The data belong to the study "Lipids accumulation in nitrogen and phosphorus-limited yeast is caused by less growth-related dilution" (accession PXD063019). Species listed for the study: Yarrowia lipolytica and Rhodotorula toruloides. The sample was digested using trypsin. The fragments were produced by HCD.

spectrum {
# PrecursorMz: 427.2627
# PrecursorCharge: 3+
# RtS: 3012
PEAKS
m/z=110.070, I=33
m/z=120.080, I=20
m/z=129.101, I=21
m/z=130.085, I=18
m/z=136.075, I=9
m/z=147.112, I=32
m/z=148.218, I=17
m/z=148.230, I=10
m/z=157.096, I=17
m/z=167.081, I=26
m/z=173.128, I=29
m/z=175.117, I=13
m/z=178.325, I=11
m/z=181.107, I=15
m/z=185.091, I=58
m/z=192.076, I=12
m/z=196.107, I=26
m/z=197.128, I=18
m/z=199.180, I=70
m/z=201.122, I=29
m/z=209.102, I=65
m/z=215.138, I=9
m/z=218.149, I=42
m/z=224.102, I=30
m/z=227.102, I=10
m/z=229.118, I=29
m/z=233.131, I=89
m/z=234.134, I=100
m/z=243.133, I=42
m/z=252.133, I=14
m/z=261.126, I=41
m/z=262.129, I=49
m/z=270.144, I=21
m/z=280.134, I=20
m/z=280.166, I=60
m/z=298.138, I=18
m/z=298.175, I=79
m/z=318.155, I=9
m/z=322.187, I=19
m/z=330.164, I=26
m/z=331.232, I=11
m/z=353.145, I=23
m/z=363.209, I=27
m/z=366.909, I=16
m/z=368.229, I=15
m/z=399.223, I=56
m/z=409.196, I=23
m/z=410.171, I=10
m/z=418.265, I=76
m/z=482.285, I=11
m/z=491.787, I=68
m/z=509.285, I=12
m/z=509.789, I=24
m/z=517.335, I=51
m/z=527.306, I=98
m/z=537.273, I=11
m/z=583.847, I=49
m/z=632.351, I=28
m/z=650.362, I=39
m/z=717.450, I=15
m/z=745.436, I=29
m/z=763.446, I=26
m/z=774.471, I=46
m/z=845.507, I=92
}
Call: LIAHAGSLVSLAK (99%)
Modifications: none
Calculated monoisotopic mass: 1278.7660 Da
Error: +0.2 ppm
Cleavages seen: 12 of 12
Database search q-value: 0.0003
Observed mass: 1278.766 Da
Residues whose order the peaks leave open: none
Peak annotations:
y1+	147.112
y2+	218.149
y3+	331.232
y4+	418.265
y5+	517.335
y7+	717.450
y8+	774.471
y9+	845.507
y10++	491.787
y11++	527.306
y12++	583.847
b7+	650.362
b8+	763.446
y1-H2O+	129.101
y1-NH3+	130.085
y2-NH3+	201.122
b7-H2O+	632.351
b8-H2O+	745.436
a2+	199.180
int AH-CO	181.107
int AH	209.102
int IAH	322.187
imm(H)	110.070